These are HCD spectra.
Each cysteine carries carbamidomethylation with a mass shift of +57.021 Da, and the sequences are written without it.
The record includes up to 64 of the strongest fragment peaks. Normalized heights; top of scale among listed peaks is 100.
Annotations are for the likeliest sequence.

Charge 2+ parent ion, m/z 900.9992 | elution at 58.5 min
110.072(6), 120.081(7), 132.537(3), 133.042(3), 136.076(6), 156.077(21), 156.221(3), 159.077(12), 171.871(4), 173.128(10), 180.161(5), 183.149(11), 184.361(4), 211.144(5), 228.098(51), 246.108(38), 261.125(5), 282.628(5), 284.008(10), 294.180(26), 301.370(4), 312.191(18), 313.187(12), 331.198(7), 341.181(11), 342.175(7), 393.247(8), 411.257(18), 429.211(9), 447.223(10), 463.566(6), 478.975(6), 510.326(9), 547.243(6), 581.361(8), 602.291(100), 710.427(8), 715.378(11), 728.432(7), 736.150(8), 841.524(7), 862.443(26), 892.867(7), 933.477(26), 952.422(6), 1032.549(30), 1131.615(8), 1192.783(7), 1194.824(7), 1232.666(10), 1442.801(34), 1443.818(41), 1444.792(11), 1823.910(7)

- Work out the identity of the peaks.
  156.077: y1 | 342.175: y3 | 602.291: y5 | 715.378: y6 | 862.443: y7 | 933.477: y8 | 1032.549: y9 | 1131.615: y10 | 1232.666: y11 | 1442.801: y13 | 159.077: b2 | 246.108: b3 | 228.098: b3-H2O | 341.181: b4-H2O | 183.149: internal-IP-CO | 211.144: internal-IP | 261.125: internal-PY | 294.180: internal-PLT-H2O | 312.191: internal-PLT | 411.257: internal-SIPL | 447.223: internal-PYSV | 510.326: internal-PLTVV | 581.361: internal-PLTVVA | 110.072: H immonium | 120.081: F immonium | 136.076: Y immonium

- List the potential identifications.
  SASIPLTVVAFIPYSVH (confidence 0.99)

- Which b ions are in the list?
  b2 and b3.

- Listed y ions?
  y1, y3, y5, y6, y7, y8, y9, y10, y11 and y13.

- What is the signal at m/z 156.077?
  The peak at m/z 156.077 is assigned to y1, which represents the last residue (H), charge 1+.